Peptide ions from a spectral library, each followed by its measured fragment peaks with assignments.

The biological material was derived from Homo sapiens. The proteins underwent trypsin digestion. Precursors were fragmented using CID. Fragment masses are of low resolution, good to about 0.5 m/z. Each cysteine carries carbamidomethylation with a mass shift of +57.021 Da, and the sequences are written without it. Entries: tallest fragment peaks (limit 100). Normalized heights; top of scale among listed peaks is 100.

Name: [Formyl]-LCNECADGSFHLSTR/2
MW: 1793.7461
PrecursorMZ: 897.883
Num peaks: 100
302.11 7 b2
363.27 45 y3
364.23 7 y3 13C
398.28 6 b3-H2O
404.14 10
458.33 5 y4-H2O
476.37 45 y4
477.42 9 y4 13C
527.26 25 b4-H2O
528.29 8
542.36 7
544.40 5
545.25 51 b4
546.24 16 b4 13C
562.36 8
590.38 6
596.35 10 y5-NH3
597.31 8
613.42 76 y5
614.38 17 y5 13C
626.11 18 y11(2+)
667.32 6
668.32 6
681.58 17 y12-H2O(2+)
682.48 5
685.23 16
686.37 6
687.42 13 b5-H2O
688.33 11
690.66 11 y12(2+)
705.21 10 b5
718.95 18
730.17 7
738.76 6
747.57 23 y13(2+)
756.43 8
760.49 43 y6
761.54 17 y6 13C
776.44 6 b6
827.63 14 y14(2+)
843.66 10
844.65 9
845.70 5
847.54 21 y7
848.71 9 y7 13C
852.76 8
856.50 5
857.59 5
862.52 5
863.46 6 a7
867.61 8
868.61 5
870.71 5
871.61 6
872.55 7
873.42 15 b7-H2O
874.41 19 b7-NH3
875.46 16
876.60 11
880.24 67
881.12 39
884.20 5
886.50 19 y8-H2O
887.56 7
889.08 100 parent-H2O(2+)
889.93 7
904.56 52 y8
905.57 37 y8 13C
906.50 8
919.61 5
984.60 5
1001.63 8 y9-H2O
1002.60 5
1019.58 62 y9
1020.58 31 y9 13C
1021.54 10
1090.62 56 y10
1091.66 28 y10 13C
1092.66 7
1232.76 7 y11-H2O
1233.75 8
1250.65 49 y11
1251.65 35 y11 13C
1252.69 7
1291.56 7 a11
1292.63 6
1301.60 5 b11-H2O
1319.58 40 b11
1320.60 24 b11 13C
1321.63 10
1379.71 6 y12
1380.80 6 y12 13C
1415.70 8 b12-NH3
1432.64 50 b12
1433.71 32 b12 13C
1434.65 16
1493.89 7
1494.75 5
1519.65 9 b13
1520.83 5 b13 13C
Certainty: 85%